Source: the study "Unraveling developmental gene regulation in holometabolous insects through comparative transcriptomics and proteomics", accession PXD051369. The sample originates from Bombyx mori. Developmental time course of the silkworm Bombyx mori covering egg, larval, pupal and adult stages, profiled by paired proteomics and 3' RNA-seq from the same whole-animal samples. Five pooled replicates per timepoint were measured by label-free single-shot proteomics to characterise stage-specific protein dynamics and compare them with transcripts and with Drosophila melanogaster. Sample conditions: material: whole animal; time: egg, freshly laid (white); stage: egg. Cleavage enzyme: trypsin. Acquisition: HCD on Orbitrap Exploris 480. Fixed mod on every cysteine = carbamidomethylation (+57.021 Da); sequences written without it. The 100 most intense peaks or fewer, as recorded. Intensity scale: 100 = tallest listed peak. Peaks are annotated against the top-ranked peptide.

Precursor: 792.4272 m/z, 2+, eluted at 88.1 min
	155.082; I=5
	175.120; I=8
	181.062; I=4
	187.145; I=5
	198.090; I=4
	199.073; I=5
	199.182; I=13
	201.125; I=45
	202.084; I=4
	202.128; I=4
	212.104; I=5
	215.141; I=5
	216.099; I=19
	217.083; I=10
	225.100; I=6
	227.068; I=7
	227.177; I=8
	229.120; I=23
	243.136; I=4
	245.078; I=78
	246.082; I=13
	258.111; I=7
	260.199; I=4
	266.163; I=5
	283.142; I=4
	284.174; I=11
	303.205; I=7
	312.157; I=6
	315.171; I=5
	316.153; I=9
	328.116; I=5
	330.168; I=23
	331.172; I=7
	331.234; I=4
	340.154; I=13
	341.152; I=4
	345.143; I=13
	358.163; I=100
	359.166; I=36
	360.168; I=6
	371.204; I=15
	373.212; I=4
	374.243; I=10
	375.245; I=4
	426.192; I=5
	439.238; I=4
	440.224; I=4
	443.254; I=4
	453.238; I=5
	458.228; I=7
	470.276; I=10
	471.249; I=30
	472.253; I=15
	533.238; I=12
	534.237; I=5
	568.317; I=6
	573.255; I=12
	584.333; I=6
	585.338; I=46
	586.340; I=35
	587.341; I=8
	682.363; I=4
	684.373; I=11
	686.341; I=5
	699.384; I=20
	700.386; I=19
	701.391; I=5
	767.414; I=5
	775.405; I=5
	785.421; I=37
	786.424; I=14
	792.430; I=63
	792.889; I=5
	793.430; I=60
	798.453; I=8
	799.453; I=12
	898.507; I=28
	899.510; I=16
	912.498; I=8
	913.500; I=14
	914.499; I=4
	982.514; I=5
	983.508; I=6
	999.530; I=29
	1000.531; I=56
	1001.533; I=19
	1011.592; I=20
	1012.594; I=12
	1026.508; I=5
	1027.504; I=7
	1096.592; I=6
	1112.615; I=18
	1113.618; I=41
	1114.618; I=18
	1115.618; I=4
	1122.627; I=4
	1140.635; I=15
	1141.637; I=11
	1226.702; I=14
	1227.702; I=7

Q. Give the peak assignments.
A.
- 284.174: y2
- 371.204: y3
- 470.276: y4
- 684.373: y6
- 785.421: y7
- 898.507: y8
- 1011.592: y9
- 1140.635: y10
- 229.120: b2
- 316.153: b3
- 573.255: b5
- 686.341: b6
- 266.163: y2-H2O
- 767.414: y7-H2O
- 1122.627: y10-H2O
- 982.514: b9-NH3
- 201.125: a2
- 345.143: int SQE
- 458.228: int LSQE
- 202.128: a2 iso1
- 786.424: y7 iso1
- 899.510: y8 iso1
- 983.508: b9-NH3 iso1
- 1012.594: y9 iso1
- 1141.637: y10 iso1

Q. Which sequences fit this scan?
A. DLSQELITVDVSHK [90%]

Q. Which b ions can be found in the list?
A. b2, b3, b5 and b6.

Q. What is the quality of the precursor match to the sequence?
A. Referenced to the computed m/z of 792.4174, the error is +12.4 ppm.

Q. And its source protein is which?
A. Glycine--tRNA ligase (GlyRS, Q04451), residues 629 to 642 (shared; other genes: 1).

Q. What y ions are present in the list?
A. y2, y3, y4, y6, y7, y8, y9 and y10.